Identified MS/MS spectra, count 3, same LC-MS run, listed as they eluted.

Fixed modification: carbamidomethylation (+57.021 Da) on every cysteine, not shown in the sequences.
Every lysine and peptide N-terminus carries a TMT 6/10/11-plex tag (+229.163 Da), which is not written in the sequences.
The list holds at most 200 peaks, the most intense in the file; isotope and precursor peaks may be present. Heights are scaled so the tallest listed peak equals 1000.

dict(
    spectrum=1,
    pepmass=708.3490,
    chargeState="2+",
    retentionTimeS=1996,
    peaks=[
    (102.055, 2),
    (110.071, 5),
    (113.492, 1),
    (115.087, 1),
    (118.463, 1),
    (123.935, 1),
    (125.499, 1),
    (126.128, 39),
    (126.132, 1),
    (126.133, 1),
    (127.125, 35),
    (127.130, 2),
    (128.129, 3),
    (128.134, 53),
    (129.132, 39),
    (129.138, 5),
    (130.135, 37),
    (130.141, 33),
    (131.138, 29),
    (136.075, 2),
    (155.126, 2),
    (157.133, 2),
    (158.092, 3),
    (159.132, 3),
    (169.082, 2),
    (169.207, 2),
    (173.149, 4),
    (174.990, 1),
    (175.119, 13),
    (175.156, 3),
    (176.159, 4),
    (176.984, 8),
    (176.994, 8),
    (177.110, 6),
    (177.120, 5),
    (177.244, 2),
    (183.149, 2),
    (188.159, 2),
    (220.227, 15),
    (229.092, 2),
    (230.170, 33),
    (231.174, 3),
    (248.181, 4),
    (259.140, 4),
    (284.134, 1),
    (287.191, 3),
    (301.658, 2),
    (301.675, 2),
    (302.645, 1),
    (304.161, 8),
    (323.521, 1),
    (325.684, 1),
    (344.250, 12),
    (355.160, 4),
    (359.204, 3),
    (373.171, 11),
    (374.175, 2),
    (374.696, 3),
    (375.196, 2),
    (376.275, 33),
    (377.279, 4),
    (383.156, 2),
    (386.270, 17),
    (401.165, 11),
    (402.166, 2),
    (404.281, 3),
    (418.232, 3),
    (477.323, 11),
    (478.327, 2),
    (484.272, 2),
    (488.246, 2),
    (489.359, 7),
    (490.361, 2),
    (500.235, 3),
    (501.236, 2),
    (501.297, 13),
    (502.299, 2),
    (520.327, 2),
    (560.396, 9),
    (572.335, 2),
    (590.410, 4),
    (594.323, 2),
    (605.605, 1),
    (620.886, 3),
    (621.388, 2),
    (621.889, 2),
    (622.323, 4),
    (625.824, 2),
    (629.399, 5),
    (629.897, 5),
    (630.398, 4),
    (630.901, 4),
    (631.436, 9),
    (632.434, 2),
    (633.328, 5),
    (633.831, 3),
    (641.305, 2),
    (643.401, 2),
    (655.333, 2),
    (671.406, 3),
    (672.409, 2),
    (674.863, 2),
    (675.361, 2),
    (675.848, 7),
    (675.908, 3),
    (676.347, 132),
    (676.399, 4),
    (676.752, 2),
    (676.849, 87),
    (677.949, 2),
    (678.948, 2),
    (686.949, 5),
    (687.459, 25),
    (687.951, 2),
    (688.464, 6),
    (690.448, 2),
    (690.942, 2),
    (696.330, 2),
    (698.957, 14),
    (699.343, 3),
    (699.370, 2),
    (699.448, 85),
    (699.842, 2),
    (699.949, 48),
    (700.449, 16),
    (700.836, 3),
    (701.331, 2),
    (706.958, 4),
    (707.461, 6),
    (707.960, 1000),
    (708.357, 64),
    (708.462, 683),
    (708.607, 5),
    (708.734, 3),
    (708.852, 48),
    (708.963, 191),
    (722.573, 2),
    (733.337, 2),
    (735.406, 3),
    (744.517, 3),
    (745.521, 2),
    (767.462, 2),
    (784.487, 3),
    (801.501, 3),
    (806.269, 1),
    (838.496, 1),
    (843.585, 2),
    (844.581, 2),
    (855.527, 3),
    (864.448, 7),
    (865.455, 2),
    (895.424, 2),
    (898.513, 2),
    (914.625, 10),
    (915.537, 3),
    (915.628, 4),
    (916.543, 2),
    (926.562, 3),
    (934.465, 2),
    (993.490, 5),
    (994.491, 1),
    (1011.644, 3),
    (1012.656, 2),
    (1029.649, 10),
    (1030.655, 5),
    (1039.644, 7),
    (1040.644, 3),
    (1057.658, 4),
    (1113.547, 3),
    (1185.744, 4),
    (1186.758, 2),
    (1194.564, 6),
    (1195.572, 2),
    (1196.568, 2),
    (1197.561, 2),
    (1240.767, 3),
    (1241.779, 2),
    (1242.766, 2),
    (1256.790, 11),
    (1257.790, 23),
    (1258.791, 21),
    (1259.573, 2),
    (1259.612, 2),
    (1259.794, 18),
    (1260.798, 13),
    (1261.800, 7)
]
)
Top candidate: GMGFLEEM(+15.99)TR, probability 90%
Monoisotopic mass: 1414.6788 Da
Explained intensity: 18%
Explained peaks:
m/z 175.12: y1
m/z 287.19: b1
m/z 418.23: b2
m/z 622.32: b4
m/z 735.41: b5
m/z 864.45: b6
m/z 993.49: b7
m/z 158.09: y1-NH3
m/z 259.14: y2-NH3
m/z 359.20: y3-CH4SO
m/z 488.25: y4-CH4SO
m/z 934.47: y8-CH4SO
m/z 594.32: a4
m/z 676.35: p-CH4SO++
m/z 699.34: p-H2O++
m/z 102.06: immonium E
m/z 230.17: tag ion
m/z 126.13: reporter
m/z 126.13: reporter
m/z 126.13: reporter
m/z 127.13: reporter
m/z 127.13: reporter
m/z 128.13: reporter
m/z 128.13: reporter
m/z 129.13: reporter
m/z 129.14: reporter
m/z 130.14: reporter
m/z 130.14: reporter
m/z 131.14: reporter
m/z 231.17: tag ion isotope
m/z 676.85: p-CH4SO++ isotope
m/z 699.84: p-H2O++ isotope
m/z 865.46: b6 isotope
m/z 994.49: b7 isotope
Further peaks fit a co-eluting peptide: RDAVLAALK/2 at m/z 707.96, with y1 376.28, y2 489.36, b2 501.30, y3 560.40, b3 572.34, y4 631.44, b4 671.41, y5 744.52, b5 784.49, y6 843.59, b6 855.53, y7 914.63, b7 926.56, y8 1029.65, b8 1039.64

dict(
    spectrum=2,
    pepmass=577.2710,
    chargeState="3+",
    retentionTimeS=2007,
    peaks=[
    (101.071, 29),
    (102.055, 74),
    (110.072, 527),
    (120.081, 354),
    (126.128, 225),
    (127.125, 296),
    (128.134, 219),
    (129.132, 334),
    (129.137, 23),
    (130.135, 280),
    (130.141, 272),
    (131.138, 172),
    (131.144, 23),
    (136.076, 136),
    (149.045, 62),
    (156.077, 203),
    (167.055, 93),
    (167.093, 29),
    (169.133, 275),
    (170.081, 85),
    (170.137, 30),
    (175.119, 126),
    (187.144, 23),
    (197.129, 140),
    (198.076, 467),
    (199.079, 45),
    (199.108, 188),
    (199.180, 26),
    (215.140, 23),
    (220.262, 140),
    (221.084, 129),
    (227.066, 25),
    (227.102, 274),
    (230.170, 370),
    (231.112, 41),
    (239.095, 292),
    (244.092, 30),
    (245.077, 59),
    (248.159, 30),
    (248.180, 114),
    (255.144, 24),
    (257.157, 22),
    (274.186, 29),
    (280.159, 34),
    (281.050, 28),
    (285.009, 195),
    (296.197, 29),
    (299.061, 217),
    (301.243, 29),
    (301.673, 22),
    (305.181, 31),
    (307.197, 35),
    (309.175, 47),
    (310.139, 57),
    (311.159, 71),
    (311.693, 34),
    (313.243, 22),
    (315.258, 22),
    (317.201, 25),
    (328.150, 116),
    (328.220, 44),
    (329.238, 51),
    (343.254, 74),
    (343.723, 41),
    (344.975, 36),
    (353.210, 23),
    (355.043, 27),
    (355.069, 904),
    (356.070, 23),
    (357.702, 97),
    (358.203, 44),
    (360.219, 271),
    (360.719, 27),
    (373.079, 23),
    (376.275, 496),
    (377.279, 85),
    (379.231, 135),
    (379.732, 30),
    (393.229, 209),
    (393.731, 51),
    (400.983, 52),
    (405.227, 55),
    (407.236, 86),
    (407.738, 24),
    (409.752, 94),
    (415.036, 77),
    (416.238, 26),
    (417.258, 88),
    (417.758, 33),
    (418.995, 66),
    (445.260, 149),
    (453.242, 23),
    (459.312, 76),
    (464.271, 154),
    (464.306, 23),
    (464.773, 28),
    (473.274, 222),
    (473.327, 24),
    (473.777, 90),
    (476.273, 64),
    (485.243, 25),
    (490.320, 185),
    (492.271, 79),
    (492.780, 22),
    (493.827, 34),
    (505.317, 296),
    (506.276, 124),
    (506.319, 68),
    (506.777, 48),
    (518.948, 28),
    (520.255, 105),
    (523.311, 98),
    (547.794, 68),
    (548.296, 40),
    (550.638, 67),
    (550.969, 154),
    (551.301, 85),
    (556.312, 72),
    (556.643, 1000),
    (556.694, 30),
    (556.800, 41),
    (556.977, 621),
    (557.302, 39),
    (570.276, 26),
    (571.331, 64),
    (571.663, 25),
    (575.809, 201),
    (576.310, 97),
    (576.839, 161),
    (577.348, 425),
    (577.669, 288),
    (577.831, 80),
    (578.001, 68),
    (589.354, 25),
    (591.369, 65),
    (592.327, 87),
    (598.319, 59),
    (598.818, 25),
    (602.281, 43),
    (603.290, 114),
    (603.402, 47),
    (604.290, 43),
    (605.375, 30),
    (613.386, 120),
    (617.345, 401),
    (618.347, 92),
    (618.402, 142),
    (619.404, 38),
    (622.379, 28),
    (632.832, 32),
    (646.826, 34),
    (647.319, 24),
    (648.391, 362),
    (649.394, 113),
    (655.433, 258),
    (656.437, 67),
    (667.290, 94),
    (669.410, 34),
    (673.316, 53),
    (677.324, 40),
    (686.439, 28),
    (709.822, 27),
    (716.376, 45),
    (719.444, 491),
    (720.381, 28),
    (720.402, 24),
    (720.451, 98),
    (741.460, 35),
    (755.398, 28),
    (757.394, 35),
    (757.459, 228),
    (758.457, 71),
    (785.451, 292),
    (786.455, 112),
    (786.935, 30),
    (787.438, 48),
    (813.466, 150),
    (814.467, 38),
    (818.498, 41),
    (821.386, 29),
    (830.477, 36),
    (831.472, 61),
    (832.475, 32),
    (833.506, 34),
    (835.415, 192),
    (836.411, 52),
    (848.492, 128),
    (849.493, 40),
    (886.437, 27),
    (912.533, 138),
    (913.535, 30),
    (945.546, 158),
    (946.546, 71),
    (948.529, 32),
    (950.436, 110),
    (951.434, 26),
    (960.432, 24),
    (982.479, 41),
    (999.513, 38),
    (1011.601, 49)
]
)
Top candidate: VM(+15.99)TEDEIM(+15.99)DMVR, probability 90%
Monoisotopic mass: 1728.7935 Da
Explained intensity: 15%
Explained peaks:
m/z 175.12: y1
m/z 274.19: y2
m/z 405.23: y3
m/z 520.26: y4
m/z 667.29: y5
m/z 329.24: b1
m/z 476.27: b2
m/z 821.39: b5
m/z 950.44: b6
m/z 257.16: y2-NH3
m/z 603.29: y5-CH4SO
m/z 716.38: y6-CH4SO
m/z 757.39: b5-CH4SO
m/z 886.44: b6-CH4SO
m/z 999.51: b7-CH4SO
m/z 301.24: a1
m/z 102.06: immonium E
m/z 230.17: tag ion
m/z 126.13: reporter
m/z 127.13: reporter
m/z 128.13: reporter
m/z 129.13: reporter
m/z 129.14: reporter
m/z 130.14: reporter
m/z 130.14: reporter
m/z 131.14: reporter
m/z 131.14: reporter
m/z 604.29: y5-CH4SO isotope
m/z 951.43: b6 isotope
Further peaks fit a co-eluting peptide: LFTGHPETLEK/3 at m/z 577.34, with y1 376.28, b2 490.32, y2 505.32, b3 591.37, y3 618.40, b4 648.39, b5 785.45, y5 848.49, y6 945.55

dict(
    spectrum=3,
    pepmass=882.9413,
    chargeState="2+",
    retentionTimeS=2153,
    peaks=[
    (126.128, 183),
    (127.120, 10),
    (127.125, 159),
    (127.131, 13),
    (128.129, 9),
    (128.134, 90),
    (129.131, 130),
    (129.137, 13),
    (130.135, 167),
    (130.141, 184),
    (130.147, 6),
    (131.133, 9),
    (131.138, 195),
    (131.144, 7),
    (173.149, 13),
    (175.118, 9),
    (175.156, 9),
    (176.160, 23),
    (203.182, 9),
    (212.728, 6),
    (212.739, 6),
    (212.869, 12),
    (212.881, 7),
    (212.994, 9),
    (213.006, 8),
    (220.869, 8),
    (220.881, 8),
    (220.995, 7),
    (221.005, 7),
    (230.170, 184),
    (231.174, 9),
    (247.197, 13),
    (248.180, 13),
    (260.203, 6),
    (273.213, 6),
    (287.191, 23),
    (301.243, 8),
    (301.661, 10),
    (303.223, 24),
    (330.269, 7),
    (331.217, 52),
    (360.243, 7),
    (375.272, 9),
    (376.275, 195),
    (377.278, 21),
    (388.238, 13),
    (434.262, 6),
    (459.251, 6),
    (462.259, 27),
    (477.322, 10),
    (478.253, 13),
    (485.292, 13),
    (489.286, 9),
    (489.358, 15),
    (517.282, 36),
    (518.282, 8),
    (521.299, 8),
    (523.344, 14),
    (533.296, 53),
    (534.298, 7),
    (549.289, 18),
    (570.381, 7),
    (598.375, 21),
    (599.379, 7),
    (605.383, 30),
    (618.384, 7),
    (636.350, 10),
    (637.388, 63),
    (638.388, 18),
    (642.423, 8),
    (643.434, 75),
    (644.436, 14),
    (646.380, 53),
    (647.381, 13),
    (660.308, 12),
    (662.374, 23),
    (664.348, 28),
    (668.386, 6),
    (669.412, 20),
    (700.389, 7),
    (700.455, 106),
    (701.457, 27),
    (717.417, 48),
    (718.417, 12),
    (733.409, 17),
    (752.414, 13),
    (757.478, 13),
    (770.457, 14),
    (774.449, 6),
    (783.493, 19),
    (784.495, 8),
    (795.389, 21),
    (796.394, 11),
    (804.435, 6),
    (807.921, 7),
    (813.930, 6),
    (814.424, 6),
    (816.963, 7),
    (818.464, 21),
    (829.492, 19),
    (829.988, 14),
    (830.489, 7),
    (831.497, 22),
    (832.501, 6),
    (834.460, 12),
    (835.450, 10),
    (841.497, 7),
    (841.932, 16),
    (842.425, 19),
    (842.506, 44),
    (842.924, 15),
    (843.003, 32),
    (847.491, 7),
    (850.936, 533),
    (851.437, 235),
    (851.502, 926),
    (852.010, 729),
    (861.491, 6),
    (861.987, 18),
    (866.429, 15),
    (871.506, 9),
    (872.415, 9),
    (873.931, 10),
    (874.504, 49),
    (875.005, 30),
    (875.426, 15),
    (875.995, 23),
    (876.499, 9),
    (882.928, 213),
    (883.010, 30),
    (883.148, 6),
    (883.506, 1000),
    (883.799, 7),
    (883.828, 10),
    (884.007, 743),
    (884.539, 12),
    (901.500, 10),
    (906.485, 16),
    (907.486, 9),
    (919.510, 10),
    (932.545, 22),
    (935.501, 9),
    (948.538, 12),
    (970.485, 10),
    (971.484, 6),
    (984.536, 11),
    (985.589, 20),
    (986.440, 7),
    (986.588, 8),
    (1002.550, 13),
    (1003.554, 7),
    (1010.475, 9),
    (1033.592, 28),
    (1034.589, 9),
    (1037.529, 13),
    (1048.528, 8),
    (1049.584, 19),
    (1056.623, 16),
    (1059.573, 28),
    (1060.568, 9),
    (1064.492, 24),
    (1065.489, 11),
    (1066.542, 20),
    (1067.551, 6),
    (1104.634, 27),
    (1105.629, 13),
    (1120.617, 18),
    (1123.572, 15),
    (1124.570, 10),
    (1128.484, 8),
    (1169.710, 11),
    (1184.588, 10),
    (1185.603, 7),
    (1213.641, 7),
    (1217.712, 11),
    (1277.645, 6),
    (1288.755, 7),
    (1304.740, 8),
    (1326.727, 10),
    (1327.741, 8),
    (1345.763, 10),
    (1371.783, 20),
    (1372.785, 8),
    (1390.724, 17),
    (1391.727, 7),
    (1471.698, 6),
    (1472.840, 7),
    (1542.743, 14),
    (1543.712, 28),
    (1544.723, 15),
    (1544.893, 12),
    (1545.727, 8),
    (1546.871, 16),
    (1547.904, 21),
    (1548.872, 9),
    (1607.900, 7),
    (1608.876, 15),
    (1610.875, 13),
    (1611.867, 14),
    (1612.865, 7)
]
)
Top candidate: GTEFMAM(+15.99)DNFK, probability 90%
Monoisotopic mass: 1763.8628 Da
Explained intensity: 32%
Explained peaks:
m/z 376.28: y1
m/z 523.34: y2
m/z 637.39: y3
m/z 752.41: y4
m/z 970.49: y6
m/z 287.19: b1
m/z 388.24: b2
m/z 517.28: b3
m/z 664.35: b4
m/z 795.39: b5
m/z 866.43: b6
m/z 1128.48: b8
m/z 835.45: y5-CH4SO
m/z 906.49: y6-CH4SO
m/z 1037.53: y7-CH4SO
m/z 1184.59: y8-CH4SO
m/z 1064.49: b8-CH4SO
m/z 360.24: a2
m/z 489.29: a3
m/z 636.35: a4
m/z 850.94: p-CH4SO++
m/z 873.93: p-H2O++
m/z 230.17: tag ion
m/z 126.13: reporter
m/z 127.12: reporter
m/z 127.13: reporter
m/z 127.13: reporter
m/z 128.13: reporter
m/z 128.13: reporter
m/z 129.13: reporter
m/z 129.14: reporter
m/z 130.14: reporter
m/z 130.14: reporter
m/z 130.15: reporter
m/z 131.13: reporter
m/z 131.14: reporter
m/z 131.14: reporter
m/z 231.17: tag ion isotope
m/z 377.28: y1 isotope
m/z 518.28: b3 isotope
m/z 638.39: y3 isotope
m/z 796.39: b5 isotope
m/z 851.44: p-CH4SO++ isotope
m/z 907.49: y6-CH4SO isotope
m/z 971.48: y6 isotope
m/z 1065.49: b8-CH4SO isotope

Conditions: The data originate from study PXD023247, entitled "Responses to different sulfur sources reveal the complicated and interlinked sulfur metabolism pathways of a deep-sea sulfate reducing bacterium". This sample is of Oceanidesulfovibrio marinus origin. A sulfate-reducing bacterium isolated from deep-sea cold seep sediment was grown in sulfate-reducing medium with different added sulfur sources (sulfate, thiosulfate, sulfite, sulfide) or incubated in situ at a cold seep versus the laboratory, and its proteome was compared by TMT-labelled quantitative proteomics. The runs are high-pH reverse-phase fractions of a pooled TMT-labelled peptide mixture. For digestion, trypsin was used. The fragmentation method was HCD, and the measurements were made on Q Exactive Plus.